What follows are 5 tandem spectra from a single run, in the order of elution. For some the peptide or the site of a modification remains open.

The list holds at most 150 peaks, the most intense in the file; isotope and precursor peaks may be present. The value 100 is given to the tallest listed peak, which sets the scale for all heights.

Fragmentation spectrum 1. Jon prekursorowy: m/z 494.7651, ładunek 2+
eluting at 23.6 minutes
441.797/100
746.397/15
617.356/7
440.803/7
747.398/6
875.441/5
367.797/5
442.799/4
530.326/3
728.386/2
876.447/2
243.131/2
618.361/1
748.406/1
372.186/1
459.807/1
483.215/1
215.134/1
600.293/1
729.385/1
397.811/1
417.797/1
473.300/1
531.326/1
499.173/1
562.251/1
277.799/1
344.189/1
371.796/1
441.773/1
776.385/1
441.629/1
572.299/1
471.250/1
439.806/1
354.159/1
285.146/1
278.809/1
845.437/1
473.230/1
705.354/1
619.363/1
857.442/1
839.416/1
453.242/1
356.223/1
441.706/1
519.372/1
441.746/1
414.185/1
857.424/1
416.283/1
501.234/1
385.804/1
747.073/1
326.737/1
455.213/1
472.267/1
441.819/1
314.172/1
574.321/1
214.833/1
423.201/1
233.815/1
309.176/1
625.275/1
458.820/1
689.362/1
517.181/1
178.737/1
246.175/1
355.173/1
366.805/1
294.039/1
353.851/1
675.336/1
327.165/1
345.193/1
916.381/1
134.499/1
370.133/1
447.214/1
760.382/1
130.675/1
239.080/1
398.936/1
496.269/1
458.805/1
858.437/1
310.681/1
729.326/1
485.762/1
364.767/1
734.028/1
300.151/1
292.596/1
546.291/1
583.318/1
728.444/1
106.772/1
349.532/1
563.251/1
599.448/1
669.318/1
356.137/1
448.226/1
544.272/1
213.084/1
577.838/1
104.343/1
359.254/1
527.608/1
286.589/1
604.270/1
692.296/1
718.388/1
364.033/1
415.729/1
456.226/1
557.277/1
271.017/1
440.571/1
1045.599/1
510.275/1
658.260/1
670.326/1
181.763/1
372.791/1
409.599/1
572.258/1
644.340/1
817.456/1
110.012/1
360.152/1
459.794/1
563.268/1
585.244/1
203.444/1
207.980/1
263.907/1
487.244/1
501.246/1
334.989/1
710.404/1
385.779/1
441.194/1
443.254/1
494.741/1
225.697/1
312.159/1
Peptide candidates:
#1 LELSVD[+57.0215]GAK [very low]
#2 LEELLSER [very low]
Precursor neutral mass: 987.516 Da
Fragment assignments (top candidate): 447.214 y4, 546.291 y5 +V, 746.397 y7 +LS, 875.441 y8 +E, 243.131 b2 +LE, 356.223 b3 +L, 443.254 b4 +S, 728.386 y7-H2O, 857.442 y8-H2O, 485.762 p-H2O 2+, 729.385 y7-H2O 13C, 747.398 y7 13C, 748.406 y7 13C2, 876.447 y8 13C

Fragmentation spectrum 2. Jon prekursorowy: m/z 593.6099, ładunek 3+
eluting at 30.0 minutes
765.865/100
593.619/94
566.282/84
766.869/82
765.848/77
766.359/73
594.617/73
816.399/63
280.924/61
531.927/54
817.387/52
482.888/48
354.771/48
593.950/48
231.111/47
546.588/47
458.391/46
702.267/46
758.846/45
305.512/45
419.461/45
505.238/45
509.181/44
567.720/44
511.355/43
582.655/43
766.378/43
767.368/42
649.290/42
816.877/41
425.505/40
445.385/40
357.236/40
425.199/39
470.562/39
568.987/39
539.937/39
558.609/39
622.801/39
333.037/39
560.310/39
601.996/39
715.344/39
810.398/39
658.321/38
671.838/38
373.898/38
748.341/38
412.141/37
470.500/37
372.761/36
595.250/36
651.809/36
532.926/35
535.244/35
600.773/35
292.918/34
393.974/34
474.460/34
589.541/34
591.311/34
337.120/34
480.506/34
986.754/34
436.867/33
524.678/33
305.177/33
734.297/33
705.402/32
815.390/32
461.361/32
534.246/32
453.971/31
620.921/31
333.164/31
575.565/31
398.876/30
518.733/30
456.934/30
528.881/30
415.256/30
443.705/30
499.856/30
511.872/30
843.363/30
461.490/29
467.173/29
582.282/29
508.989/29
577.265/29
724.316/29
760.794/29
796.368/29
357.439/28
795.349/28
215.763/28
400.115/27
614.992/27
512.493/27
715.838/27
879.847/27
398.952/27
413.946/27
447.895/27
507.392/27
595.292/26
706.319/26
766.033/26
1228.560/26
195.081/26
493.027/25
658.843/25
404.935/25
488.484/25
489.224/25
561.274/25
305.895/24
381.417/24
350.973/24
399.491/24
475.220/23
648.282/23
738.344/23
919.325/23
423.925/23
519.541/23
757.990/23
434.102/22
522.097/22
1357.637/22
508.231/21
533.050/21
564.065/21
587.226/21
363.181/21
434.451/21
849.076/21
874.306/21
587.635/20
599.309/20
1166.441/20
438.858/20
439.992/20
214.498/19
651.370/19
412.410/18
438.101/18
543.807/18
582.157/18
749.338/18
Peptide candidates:
#1 FTTNANHVVFNGD[+57.0215]GTK [very low]
#2 FTTNANH[+57.0215]VVFNGDGTK [very low]
Precursor neutral mass: 1777.808 Da
Fragment assignments (top candidate): 305.177 y3 +GTK, 534.246 y5 +GD[+57.0215], 648.282 y6 +N, 795.349 y7 +F, 622.801 y11 2+, 658.321 y12 2+ +A, 715.344 y13 2+ +N, 765.865 y14 2+ +T, 816.399 y15 2+ +T, 535.244 b5, 649.290 b6 +N, 566.282 b10 2+, 651.809 b12 2+ +NG, 816.877 b15 2+ +D[+57.0215]GT, 231.111 b2-H2O, 1228.560 b11-NH3, 593.619 p 3+, 593.950 p 3+ 13C

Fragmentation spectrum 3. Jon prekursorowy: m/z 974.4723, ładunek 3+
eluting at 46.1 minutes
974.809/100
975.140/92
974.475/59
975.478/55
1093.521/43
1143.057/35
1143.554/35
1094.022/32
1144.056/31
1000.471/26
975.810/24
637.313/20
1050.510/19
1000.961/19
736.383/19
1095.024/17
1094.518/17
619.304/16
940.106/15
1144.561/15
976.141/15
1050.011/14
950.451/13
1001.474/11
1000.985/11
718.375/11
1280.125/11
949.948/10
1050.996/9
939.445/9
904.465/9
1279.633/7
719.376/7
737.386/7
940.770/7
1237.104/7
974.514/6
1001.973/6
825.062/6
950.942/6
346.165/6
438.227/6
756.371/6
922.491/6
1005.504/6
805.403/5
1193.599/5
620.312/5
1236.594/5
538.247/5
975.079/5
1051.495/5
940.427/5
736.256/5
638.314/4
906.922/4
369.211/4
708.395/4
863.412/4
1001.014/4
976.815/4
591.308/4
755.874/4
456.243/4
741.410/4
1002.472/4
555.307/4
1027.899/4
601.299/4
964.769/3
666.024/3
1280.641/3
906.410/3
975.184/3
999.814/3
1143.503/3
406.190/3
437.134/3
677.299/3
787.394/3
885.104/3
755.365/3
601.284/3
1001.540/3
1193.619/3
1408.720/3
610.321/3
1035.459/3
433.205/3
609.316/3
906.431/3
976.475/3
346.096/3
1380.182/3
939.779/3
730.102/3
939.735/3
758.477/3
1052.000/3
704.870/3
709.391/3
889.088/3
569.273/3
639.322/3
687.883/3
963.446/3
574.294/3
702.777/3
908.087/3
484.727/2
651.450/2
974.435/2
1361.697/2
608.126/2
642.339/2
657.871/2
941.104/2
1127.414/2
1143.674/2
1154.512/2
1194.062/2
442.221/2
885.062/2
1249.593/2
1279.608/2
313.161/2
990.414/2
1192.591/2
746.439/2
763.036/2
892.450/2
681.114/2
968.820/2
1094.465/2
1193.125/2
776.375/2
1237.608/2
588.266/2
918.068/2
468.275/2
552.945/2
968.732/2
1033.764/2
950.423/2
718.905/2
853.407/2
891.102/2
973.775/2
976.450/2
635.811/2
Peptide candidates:
#1 YSLSSVVSVTSSSQPVTC[+57.0215]NVAHPATNTK [high]
Error: -9.8 ppm
Share of listed intensity explained: 64%
Bonds covered: 9 of 27
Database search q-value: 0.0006
Precursor neutral mass: 2920.395 Da
Specificity: one end was not made by the enzyme
Fragment assignments: 755.365 y14 2+, 906.431 y17 2+ +SSQ, 949.948 y18 2+ +S, 1000.471 y19 2+ +T, 1050.011 y20 2+ +V, 1093.521 y21 2+ +S, 1143.057 y22 2+ +V, 1192.591 y23 2+ +V, 1279.633 y25 2+ +SS, 538.247 b5, 637.313 b6 +V, 736.383 b7 +V, 922.491 b9 +SV, 433.205 b4-H2O, 619.304 b6-H2O, 718.375 b7-H2O, 805.403 b8-H2O, 904.465 b9-H2O, 609.316 a6, 974.475 p 3+, 620.312 b6-H2O 13C, 638.314 b6 13C, 639.322 b6 13C2, 719.376 b7-H2O 13C, 737.386 b7 13C, 755.874 y14 2+ 13C, 756.371 y14 2+ 13C2, 950.451 y18 2+ 13C, 974.809 p 3+ 13C, 975.140 p 3+ 13C2, 975.478 p 3+ 13C3, 1050.510 y20 2+ 13C, 1094.022 y21 2+ 13C, 1094.518 y21 2+ 13C2, 1095.024 y21 2+ 13C3, 1143.554 y22 2+ 13C, 1144.056 y22 2+ 13C2, 1144.561 y22 2+ 13C3, 1280.125 y25 2+ 13C

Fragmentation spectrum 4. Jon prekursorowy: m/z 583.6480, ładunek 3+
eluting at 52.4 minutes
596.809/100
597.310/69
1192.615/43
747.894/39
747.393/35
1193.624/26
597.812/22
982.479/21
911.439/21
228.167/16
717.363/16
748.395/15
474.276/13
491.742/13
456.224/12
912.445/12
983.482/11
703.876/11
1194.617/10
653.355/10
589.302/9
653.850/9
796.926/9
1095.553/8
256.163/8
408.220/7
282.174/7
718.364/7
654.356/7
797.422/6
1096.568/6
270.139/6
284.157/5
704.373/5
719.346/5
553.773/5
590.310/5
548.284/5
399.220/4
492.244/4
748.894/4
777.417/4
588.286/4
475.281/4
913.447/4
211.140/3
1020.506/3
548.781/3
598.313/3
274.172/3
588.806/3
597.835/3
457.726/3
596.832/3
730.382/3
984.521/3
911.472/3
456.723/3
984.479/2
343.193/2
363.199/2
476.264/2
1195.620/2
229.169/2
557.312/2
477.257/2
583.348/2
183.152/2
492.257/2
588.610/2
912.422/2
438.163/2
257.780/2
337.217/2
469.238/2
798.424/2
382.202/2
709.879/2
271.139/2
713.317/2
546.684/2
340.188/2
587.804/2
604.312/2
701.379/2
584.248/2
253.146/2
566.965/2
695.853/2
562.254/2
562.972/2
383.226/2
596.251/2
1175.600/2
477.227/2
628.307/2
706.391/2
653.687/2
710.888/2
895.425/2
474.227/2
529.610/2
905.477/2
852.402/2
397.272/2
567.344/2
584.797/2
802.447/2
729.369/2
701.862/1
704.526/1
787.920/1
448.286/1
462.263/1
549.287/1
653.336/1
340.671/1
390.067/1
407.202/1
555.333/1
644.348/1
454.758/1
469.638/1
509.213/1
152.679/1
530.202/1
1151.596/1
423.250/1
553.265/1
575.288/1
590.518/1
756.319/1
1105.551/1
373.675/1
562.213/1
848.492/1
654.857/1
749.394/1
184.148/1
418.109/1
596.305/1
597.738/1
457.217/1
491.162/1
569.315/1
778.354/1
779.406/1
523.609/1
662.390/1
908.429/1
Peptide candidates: no peptide assigned
Precursor neutral mass: 1747.922 Da

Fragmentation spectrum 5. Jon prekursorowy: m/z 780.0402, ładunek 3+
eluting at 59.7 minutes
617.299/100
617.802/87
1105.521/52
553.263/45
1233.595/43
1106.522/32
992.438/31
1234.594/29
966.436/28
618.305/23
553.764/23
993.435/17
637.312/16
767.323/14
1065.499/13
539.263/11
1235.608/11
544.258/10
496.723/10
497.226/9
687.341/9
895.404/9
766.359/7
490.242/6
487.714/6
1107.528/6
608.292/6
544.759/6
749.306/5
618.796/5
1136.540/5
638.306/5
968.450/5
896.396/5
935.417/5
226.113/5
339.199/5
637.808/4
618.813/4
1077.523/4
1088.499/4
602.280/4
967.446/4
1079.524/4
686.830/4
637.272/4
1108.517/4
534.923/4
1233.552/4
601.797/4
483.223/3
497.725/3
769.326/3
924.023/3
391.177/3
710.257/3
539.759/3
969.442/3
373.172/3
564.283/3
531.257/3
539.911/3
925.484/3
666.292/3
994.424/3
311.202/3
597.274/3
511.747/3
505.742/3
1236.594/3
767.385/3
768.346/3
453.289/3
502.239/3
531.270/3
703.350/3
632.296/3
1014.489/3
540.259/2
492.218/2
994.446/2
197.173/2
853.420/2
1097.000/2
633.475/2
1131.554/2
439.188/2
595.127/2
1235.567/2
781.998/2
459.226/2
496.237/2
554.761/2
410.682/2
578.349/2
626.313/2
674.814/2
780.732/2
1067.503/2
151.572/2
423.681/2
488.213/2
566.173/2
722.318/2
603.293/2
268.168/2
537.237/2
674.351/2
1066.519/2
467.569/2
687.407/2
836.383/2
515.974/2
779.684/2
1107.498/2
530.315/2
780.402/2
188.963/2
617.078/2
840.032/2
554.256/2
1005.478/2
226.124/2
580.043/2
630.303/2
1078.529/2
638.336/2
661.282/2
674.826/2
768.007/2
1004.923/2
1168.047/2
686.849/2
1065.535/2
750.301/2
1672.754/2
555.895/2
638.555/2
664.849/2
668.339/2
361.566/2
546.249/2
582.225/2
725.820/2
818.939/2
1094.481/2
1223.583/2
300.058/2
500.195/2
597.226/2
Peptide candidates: unidentified
Precursor neutral mass: 2337.099 Da

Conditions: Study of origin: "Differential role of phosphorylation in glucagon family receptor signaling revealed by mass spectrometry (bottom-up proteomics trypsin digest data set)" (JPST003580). Sample from Homo sapiens. Proteins were cut into peptides with trypsin.